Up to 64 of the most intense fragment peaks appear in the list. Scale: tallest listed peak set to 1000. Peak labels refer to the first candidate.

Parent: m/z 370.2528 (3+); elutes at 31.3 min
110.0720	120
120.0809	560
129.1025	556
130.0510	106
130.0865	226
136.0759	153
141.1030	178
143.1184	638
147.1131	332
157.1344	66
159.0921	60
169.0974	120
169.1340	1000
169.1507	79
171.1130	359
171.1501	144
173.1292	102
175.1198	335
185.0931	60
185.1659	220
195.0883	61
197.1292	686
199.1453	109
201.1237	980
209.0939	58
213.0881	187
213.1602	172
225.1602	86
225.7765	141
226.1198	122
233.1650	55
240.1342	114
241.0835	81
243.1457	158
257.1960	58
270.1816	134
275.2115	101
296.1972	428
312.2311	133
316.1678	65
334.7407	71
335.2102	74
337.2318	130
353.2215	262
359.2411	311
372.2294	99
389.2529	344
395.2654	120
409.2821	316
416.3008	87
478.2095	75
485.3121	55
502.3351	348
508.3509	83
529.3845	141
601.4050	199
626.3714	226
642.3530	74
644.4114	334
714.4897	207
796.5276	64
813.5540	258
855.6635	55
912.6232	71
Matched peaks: 147.1131: y(1) | 275.2115: y(2) | 389.2529: y(3) | 502.3351: y(4) | 601.4050: y(5) | 714.4897: y(6) | 813.5540: y(7) | 912.6232: y(8) | 337.2318: y(9)+++ | 197.1292: b(2) | 296.1972: b(3) | 395.2654: b(4) | 508.3509: b(5) | 129.1025: y(1)-H2O | 130.0865: y(1)-NH3 | 257.1960: y(2)-H2O | 372.2294: y(3)-NH3 | 485.3121: y(4)-NH3 | 796.5276: y(7)-NH3 | 169.1340: a(2) | 312.2311: int. VVL | 409.2821: int. PVVL
Proposed sequence: VPVVLVLNKK [99%]
PTMs: none | Formula: C53H97N13O12 | Calculated mass: 1107.7380 Da | Precursor error: -1.3 ppm | Share of listed intensity explained: 44% | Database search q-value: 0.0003 | Neutral mass: 1107.737 Da | Residues whose order the peaks leave open: none

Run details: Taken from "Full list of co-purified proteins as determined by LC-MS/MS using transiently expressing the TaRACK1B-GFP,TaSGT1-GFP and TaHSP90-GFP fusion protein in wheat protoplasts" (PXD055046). Sampled organism(s): Triticum aestivum. Conditions of this sample: material: protoplasts; genotype: transient expression of TaSGT1-GFP; treatment: bait TaSGT1-GFP; time: 16 h after transfection; extract: immunoprecipitation eluate. The proteins had been digested by trypsin. Fragmented using HCD.